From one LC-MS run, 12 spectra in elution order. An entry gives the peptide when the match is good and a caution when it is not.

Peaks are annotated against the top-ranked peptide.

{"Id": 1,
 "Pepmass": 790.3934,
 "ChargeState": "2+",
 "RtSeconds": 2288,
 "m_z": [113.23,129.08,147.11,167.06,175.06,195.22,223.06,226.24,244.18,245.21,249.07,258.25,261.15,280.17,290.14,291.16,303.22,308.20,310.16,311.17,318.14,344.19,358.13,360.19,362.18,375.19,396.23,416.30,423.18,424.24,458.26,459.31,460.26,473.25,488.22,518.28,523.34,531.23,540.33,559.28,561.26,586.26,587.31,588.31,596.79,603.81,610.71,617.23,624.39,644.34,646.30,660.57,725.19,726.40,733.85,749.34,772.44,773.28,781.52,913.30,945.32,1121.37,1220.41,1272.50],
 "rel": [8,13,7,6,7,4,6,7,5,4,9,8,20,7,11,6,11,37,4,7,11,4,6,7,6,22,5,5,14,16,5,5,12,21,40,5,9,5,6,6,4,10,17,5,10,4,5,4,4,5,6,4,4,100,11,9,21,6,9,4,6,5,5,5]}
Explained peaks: 147.11 = y1, 261.15 = y2, 360.19 = y3, 459.31 = y4, 588.31 = y5, 416.30 = y7²⁺, 733.85 = y11²⁺, 308.20 = b2, 423.18 = b3, 586.26 = b4, 749.34 = b5, 1121.37 = b8, 1220.41 = b9, 129.08 = y1-H2O, 244.18 = y2-NH3, 290.14 = b2-H2O, 280.17 = a2, 781.52 = precursor-H2O²⁺
Possible identities:
1. LH[Carbamidomethyl]DYYKDEVVNK 75%
2. another sequence or form 25%

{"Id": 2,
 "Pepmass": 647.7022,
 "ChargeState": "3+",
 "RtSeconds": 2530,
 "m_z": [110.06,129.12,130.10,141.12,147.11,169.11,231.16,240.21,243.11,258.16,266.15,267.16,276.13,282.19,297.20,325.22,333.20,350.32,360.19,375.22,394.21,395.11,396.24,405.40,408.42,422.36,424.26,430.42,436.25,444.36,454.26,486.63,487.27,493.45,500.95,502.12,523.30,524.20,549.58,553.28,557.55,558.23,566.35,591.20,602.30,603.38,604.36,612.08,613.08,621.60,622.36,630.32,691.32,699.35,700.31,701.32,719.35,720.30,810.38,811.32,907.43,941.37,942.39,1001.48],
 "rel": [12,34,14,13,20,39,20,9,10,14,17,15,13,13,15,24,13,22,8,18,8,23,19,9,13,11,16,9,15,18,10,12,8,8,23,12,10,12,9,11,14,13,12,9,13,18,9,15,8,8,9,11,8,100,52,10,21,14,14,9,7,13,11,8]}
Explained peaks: 147.11 = y1, 276.13 = y2, 375.22 = y3, 602.30 = y6, 699.35 = y7, 350.32 = y7²⁺, 612.08 = y12²⁺, 907.43 = y17²⁺, 266.15 = b2, 395.11 = b3, 523.30 = b4, 719.35 = b6, 360.19 = b6²⁺, 444.36 = b8²⁺, 500.95 = b9²⁺, 129.12 = y1-H2O, 258.16 = y2-H2O, 810.38 = y8-NH3, 691.32 = a6, 110.06 = Imm-H, 700.31 = y7 isotope, 811.32 = y8-NH3 isotope
Possible identities:
1. KHQ[Deamidated]KPVPALNQPGGIVEK 90%

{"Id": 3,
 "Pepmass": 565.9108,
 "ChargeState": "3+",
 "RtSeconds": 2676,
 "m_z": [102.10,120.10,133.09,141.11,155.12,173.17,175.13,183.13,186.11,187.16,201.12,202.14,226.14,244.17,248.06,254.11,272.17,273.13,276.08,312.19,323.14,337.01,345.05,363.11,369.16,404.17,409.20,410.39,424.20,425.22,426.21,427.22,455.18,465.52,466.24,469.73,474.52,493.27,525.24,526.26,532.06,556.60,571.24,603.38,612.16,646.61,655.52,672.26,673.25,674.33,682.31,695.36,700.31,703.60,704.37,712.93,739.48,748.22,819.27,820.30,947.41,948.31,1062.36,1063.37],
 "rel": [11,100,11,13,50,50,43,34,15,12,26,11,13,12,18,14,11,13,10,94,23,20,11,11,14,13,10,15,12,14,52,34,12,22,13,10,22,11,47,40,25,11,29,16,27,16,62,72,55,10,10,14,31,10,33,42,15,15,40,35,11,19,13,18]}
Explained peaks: 175.13 = y1, 312.19 = y2, 426.21 = y3, 525.24 = y4, 672.26 = y5, 819.27 = y6, 410.39 = y6²⁺, 948.31 = y7, 1063.37 = y8, 612.16 = y9²⁺, 655.52 = y10²⁺, 712.93 = y11²⁺, 201.12 = b2, 272.17 = b3, 748.22 = b7, 409.20 = y3-NH3, 603.38 = y9-H2O²⁺, 739.48 = y12-H2O²⁺, 254.11 = b3-H2O, 369.16 = b4-NH3, 455.18 = b5-H2O, 102.10 = a1, 173.17 = a2, 244.17 = a3, 120.10 = Imm-F
Possible identities:
1. EAANSC[Carbamidomethyl]DQ[Deamidated]FFVNHR 60%
2. EAAN[Deamidated]SC[Carbamidomethyl]DQFFVNHR 20%
3. EAANSC[Carbamidomethyl]DQFFVN[Deamidated]HR 15%
Localization is not certain.

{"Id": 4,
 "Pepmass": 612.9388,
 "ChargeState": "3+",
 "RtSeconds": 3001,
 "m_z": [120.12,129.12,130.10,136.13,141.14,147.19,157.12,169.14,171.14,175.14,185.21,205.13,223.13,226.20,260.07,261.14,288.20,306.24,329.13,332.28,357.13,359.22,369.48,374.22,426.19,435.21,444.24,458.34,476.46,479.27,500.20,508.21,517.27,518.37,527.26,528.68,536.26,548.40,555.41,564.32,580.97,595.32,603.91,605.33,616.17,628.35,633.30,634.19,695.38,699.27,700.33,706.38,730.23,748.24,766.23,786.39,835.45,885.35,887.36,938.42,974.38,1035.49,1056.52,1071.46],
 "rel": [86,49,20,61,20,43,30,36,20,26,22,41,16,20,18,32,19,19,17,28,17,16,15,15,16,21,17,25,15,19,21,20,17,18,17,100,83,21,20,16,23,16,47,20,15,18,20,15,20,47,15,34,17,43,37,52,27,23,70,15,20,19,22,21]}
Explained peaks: 147.19 = y1, 261.14 = y2, 332.28 = y3, 479.27 = y4, 536.26 = y5, 699.27 = y6, 786.39 = y7, 887.36 = y8, 444.24 = y8²⁺, 974.38 = y9, 1071.46 = y10, 205.13 = b2, 306.24 = b3, 508.21 = b5, 129.12 = y1-H2O, 288.20 = b3-H2O, 748.24 = b8-H2O, 517.27 = b11-H2O²⁺, 766.23 = b8 or y15²⁺, 120.12 = Imm-F, 136.13 = Imm-Y, 700.33 = y6 isotope
Possible identities:
1. FGTSN[Deamidated]GSNPSTSYGFANK 80%
2. FGTSNGSN[Deamidated]PSTSYGFANK 10%

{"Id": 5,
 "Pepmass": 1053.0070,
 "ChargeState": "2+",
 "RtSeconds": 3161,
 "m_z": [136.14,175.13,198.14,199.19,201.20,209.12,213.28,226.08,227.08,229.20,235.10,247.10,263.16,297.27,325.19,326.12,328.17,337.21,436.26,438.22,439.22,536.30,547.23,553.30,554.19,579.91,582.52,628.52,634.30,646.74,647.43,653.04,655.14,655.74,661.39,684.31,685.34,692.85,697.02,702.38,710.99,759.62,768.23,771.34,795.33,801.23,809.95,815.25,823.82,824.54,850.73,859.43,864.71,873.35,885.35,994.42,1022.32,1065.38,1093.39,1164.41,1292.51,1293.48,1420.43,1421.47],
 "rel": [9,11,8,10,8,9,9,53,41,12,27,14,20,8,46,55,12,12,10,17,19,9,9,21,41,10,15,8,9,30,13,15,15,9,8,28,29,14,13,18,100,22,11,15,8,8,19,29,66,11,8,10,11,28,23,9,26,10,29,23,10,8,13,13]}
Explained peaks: 247.10 = y2, 685.34 = y6, 801.23 = y14²⁺, 263.16 = b2, 634.30 = b6, 771.34 = b7, 885.35 = b8, 1022.32 = b9, 1093.39 = b10, 547.23 = b10²⁺, 1164.41 = b11, 1292.51 = b12, 646.74 = b12²⁺, 710.99 = b13²⁺, 823.82 = b15²⁺, 873.35 = b16²⁺, 795.33 = y7-H2O, 235.10 = a2, 136.14 = Imm-Y, 1293.48 = b12 isotope
Possible identities:
1. VYAGNEHNHAAQQPQ[Deamidated]VLDI 50%
2. VYAGNEHNHAAQQ[Deamidated]PQVLDI 30%
3. VYAGNEHNHAAQ[Deamidated]QPQVLDI 15%
Localization is not certain.

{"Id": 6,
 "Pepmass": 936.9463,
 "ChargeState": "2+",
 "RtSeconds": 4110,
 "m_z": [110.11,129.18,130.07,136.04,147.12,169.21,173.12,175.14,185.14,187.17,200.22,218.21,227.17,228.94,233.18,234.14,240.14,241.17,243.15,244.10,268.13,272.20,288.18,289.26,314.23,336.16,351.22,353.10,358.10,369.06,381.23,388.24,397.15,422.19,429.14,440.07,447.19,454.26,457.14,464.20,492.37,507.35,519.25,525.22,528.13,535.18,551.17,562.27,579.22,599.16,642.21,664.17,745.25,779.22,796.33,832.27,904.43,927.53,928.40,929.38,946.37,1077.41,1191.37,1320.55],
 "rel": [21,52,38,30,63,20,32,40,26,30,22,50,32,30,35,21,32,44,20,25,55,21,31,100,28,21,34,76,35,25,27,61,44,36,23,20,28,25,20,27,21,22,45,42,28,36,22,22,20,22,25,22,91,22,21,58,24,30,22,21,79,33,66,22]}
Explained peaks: 147.12 = y1, 218.21 = y2, 289.26 = y3, 388.24 = y4, 519.25 = y5, 745.25 = y7, 832.27 = y8, 946.37 = y9, 1077.41 = y10, 1191.37 = y11, 1320.55 = y12, 173.12 = b2, 440.07 = b5, 796.33 = b8, 129.18 = y1-H2O, 200.22 = y2-H2O, 272.20 = y3-NH3, 268.13 = b3-H2O, 422.19 = b5-H2O, 535.18 = b6-H2O, 664.17 = b7-H2O, 779.22 = b8-NH3
Possible identities:
1. ATID[Dehydrated]GLENMNSPEMVAAK 85%
2. another sequence or form 15%

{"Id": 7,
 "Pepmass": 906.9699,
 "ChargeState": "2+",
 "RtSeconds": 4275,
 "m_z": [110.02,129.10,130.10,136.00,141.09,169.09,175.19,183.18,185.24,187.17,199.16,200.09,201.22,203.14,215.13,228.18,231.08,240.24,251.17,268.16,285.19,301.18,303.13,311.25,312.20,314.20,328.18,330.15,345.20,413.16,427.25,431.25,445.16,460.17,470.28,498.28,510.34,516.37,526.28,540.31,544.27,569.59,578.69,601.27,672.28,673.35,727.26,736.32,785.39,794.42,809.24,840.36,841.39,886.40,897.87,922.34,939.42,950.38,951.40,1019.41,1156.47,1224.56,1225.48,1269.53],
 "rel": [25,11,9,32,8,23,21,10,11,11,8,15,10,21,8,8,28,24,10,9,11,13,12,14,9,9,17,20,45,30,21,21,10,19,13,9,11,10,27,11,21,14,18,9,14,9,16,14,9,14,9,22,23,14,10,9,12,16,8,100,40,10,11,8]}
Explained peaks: 175.19 = y1, 345.20 = y3, 460.17 = y4, 809.24 = y7, 922.34 = y8, 1019.41 = y9, 510.34 = y9²⁺, 1156.47 = y10, 578.69 = y10²⁺, 1269.53 = y11, 841.39 = y15²⁺, 231.08 = b2, 330.15 = b3, 431.25 = b4, 544.27 = b5, 794.42 = b7, 328.18 = y3-NH3, 413.16 = b4-H2O, 526.28 = b5-H2O, 203.14 = a2, 516.37 = a5, 897.87 = precursor-H2O²⁺, 110.02 = Imm-H
Possible identities:
1. MVVTLIHPIAM[Dioxidation]DDGLR 85%
2. another sequence or form 15%

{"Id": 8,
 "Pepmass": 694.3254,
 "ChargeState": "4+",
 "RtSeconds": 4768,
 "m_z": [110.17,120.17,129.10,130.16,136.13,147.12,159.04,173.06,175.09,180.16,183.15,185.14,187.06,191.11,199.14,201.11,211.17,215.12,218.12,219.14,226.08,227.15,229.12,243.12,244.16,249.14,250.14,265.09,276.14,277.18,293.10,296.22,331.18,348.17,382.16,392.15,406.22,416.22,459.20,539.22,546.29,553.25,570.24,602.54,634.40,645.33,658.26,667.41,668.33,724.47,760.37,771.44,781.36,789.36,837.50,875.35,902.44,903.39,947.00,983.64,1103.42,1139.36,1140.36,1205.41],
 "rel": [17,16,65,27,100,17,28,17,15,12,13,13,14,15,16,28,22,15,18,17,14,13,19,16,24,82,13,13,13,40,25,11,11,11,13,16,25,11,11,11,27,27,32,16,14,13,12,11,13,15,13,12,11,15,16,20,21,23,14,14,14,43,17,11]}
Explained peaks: 175.09 = y1, 416.22 = y3, 553.25 = y4, 277.18 = y4²⁺, 668.33 = y5, 392.15 = y6²⁺, 1139.36 = y10, 634.40 = y11²⁺, 789.36 = y13²⁺, 903.39 = y15²⁺, 947.00 = y16²⁺, 201.11 = b2, 183.15 = b2-H2O, 296.22 = b3-H2O, 173.06 = a2, 570.24 = y14³⁺ or y10²⁺, 110.17 = Imm-H, 120.17 = Imm-F, 136.13 = Imm-Y, 159.04 = Imm-W, 1140.36 = y10 isotope
Possible identities:
1. LSIM[Oxidation]AYWSPMYFKPGDSDDHQLR as its M+1 isotope 98%

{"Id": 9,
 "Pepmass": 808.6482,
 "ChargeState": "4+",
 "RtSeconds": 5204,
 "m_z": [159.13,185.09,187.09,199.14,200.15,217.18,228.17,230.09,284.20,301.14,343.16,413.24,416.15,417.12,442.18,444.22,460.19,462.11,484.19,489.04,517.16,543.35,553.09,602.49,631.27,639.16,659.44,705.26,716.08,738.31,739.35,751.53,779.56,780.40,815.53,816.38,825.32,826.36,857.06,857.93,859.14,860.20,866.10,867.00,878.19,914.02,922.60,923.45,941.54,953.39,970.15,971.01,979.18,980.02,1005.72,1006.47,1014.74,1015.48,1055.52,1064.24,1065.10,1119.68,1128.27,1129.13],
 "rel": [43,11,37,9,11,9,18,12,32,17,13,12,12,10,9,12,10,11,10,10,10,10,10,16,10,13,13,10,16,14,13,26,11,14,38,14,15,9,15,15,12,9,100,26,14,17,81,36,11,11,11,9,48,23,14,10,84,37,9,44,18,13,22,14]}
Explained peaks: 284.20 = y2, 413.24 = y3, 484.19 = y4, 631.27 = y5, 825.32 = y7, 953.39 = y8, 602.49 = y10²⁺, 659.44 = y11²⁺, 716.08 = y12²⁺, 815.53 = y14²⁺, 866.10 = y15²⁺, 922.60 = y16²⁺, 979.18 = y17²⁺, 1014.74 = y18²⁺, 1064.24 = y19²⁺, 187.09 = b2, 301.14 = b3, 416.15 = b4, 517.16 = b5, 751.53 = b15²⁺, 1015.48 = b20²⁺, 159.13 = a2, 826.36 = y7 isotope
Possible identities:
1. DANDTGSTDVQ[Deamidated]VALLTAQINHLQGHFAEHK 25%
2. DAN[Deamidated]DTGSTDVQVALLTAQINHLQGHFAEHK 10%
3. DANDTGSTDVQVALLTAQINHLQGHFAEHK as its M+1 isotope 10%
4. another sequence or form 55%

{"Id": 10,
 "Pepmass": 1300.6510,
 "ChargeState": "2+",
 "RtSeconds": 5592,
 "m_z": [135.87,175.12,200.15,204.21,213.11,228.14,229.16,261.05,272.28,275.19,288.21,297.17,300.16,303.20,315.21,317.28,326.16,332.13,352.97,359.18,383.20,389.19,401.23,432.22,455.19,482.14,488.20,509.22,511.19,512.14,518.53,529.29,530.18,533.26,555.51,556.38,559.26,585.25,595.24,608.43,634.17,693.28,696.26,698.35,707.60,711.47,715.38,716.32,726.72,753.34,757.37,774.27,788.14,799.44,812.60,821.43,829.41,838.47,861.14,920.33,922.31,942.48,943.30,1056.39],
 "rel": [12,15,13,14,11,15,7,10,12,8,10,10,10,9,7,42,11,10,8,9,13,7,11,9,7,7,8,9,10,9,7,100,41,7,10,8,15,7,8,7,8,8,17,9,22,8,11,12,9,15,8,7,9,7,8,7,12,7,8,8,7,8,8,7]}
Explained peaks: 204.21 = y2, 317.28 = y3, 432.22 = y4, 529.29 = y5, 715.38 = y7, 829.41 = y8, 942.48 = y9, 228.14 = b2, 359.18 = b3, 488.20 = b4, 559.26 = b5, 696.26 = b6, 753.34 = b7, 300.16 = y3-NH3, 698.35 = y7-NH3, 200.15 = a2, 838.47 = a8, 530.18 = y5 isotope
Possible identities:
1. NIMEAHGLTNANFMIINSVPDLGK as its M+1 isotope 45%
2. NIMEAHGLTN[Deamidated]ANFMIINSVPDLGK 20%
3. NIMEAHGLTNAN[Deamidated]FMIINSVPDLGK 15%
4. another sequence or form 20%

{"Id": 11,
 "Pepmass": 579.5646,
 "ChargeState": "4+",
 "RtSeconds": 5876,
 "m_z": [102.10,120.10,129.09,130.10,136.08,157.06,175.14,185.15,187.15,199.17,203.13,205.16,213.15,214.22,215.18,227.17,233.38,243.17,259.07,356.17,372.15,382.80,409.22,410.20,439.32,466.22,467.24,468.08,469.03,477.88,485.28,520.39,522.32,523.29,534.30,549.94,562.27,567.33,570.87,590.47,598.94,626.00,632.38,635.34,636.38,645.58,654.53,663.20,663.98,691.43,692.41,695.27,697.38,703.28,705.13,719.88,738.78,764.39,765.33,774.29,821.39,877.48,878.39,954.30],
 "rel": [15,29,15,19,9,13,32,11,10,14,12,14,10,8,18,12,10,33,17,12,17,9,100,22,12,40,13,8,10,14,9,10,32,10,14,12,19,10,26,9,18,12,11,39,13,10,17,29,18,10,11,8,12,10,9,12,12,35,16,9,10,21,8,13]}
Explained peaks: none made
Possible identities: unidentified

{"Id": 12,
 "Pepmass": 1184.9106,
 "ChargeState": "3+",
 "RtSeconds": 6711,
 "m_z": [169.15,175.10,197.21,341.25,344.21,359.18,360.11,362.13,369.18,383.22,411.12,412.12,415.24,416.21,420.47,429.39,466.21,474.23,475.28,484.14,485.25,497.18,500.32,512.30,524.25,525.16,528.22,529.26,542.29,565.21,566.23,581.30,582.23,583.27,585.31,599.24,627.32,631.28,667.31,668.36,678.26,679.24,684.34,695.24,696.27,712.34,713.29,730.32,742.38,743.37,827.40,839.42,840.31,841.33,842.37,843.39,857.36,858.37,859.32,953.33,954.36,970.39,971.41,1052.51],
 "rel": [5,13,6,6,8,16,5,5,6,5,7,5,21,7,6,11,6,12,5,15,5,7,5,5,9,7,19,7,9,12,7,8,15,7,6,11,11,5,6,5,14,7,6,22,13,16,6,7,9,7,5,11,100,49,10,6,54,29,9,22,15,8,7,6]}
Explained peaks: none made
Possible identities: no peptide assigned

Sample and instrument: The biological source of the sample is Salmonella phage SPN3US. Experimental condition: material: cells; medium: M9CA medium with glucose. Digestion protease: trypsin. Acquired on Orbitrap Fusion Lumos. The fragment scans are low resolution (about ±0.5 m/z).